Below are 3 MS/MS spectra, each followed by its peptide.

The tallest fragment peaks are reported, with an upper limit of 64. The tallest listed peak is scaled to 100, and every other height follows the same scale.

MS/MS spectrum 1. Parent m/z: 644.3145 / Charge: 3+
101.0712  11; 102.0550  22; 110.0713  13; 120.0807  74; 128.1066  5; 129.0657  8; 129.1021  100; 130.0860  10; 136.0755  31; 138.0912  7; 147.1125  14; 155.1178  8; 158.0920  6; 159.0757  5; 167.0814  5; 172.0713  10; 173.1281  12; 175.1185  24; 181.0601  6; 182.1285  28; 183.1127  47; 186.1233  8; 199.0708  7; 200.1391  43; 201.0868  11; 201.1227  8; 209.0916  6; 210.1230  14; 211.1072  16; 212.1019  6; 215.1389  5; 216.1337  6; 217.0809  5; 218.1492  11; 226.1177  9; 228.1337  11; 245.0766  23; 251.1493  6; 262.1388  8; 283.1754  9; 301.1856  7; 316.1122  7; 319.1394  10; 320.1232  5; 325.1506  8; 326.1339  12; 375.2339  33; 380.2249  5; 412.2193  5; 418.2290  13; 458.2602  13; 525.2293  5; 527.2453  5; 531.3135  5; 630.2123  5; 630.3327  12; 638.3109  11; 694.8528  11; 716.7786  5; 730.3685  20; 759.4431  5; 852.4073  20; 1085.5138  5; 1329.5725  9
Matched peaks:
a1	101.0712
imm(E)	102.0550
y1-NH3	158.0920
y1	175.1185
a2	200.1391
b2-H2O	210.1230
b2-NH3	211.1072
b2	228.1337
int(DEA)	316.1122
b3-H2O	325.1506
b3-NH3	326.1339
y3	375.2339
y6^2	380.2249
b5-H2O	525.2293
y10^2	630.3327
precursor-H2O^3	638.3109
y11^2	694.8528
y12^2	730.3685
y6	759.4431
y14^2	852.4073
Proposed sequence: QVDEAEEEIERLDSLR 90%
Calculated mass: 1929.9280 Da
Precursor error: -3.3 ppm
Share of listed intensity explained: 33%
Organism: Mus musculus
Order not fixed by the main ion series: Q1-V2, D3-E4, E7-E10, R11-D13, S14-L15

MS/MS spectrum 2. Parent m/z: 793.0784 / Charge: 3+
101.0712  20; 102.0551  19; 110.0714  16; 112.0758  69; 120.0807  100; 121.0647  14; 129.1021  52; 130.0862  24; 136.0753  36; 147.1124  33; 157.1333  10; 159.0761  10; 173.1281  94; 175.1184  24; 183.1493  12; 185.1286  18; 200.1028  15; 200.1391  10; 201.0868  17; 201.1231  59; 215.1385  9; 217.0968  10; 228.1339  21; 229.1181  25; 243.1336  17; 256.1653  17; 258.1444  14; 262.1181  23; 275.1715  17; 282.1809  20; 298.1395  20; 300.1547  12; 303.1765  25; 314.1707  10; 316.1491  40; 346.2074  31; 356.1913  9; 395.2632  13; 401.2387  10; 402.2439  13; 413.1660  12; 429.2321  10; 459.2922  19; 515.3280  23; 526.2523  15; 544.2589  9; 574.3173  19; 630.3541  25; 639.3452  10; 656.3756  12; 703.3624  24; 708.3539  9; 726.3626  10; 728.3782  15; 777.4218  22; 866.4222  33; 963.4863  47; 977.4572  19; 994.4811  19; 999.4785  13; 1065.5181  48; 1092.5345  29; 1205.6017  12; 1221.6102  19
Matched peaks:
imm(Q)	101.0712
imm(E)	102.0551
imm(Y)	136.0753
a2	173.1281
y1	175.1184
b2	201.1231
b3-H2O	298.1395
int(AEV)	300.1547
y2	303.1765
int(IAE)	314.1707
b3	316.1491
a4	401.2387
b4	429.2321
b5-H2O	526.2523
b5	544.2589
b7-H2O	726.3626
y10	1221.6102
Proposed sequence: SLDLDSIIAEVKAQYEDIAQR 90%
Calculated mass: 2376.2173 Da
Precursor error: -1.6 ppm
Share of listed intensity explained: 29%
Order not fixed by the main ion series: S1-L2, S6-V11, K12-A19

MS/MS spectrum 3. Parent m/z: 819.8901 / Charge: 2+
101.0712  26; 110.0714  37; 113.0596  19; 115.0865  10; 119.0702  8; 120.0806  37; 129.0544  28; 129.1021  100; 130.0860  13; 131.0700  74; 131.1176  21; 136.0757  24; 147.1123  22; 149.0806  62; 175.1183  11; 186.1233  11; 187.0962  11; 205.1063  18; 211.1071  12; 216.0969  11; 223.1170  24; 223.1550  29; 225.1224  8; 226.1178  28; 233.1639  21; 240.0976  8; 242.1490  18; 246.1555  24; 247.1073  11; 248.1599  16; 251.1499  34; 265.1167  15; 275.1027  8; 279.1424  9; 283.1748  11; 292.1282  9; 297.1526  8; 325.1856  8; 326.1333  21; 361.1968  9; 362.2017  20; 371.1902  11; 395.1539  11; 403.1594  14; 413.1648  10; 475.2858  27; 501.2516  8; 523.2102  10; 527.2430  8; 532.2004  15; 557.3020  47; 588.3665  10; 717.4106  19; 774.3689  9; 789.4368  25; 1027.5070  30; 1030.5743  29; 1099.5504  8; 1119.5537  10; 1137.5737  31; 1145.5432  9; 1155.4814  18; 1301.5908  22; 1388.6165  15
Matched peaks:
imm(Q)	101.0712
imm(H)	110.0714
y1	175.1183
a2	223.1550
y2	246.1555
b2	251.1499
b3-H2O	361.1968
y10	1145.5432
y12	1388.6165
Proposed sequence: HLQDLQLGDEEDAR 90%
Calculated mass: 1637.7645 Da
Precursor error: +0.7 ppm
Share of listed intensity explained: 15%
Organism: Mus musculus
Order not fixed by the main ion series: H1-L2, Q3-D4, L5-D12

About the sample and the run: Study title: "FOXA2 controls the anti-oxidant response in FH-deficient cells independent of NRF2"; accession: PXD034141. Material from Mus musculus was analysed. Cells dual crosslinked (DSG, formaldehyde), anti-FOXA2 or IgG immunoprecipitation, on-bead trypsin digestion, C18 cleanup; Dionex UltiMate 3000 UHPLC with Q Exactive HF, DDA top 10, HCD 28%, MS1 400-1600 m/z. The proteins had been digested by trypsin. The fragmentation method was HCD, and the measurements were made on Q Exactive HF.